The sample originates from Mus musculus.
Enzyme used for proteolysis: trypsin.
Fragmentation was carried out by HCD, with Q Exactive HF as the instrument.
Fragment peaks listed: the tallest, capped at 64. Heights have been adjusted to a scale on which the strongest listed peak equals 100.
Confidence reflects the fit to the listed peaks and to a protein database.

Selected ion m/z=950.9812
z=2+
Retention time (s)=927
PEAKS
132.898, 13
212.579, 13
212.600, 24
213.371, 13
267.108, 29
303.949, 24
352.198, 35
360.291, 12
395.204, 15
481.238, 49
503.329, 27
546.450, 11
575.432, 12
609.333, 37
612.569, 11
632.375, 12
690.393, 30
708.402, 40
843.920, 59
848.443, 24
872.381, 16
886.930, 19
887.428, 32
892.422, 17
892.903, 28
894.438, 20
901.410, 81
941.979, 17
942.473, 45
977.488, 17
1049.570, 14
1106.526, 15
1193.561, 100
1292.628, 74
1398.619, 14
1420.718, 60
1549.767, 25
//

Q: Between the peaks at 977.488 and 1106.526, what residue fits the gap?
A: gap=129.038; residue=glutamate (E); residue mass=129.043

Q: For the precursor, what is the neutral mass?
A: 1899.948 Da, where the mass equals 2 times (m/z − 1.00728).

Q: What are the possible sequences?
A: ITHEKVSEESEELRSK, 0.99

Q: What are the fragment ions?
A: y4 503.329; y5 632.375; y7 848.443; y8 977.488; y9 1106.526; y10 1193.561; y11 1292.628; y12 1420.718; y13 1549.767; y14++ 843.920; y15++ 894.438; b3 352.198; b4 481.238; b5 609.333; b6 708.402; b12 1398.619; b6-H2O 690.393; precursor-H2O++ 941.979; precursor-NH3++ 942.473; int(HE) 267.108; int(HEK) 395.204

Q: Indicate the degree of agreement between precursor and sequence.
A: Taking 950.9842 as the calculated m/z, the error equals -3.1 ppm.

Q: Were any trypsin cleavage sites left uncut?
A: 2, C-terminal to K5 and R14.

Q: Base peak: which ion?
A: For m/z 1193.561, the assignment is y10: the last 10 residues (SEESEELRSK), charge 1+.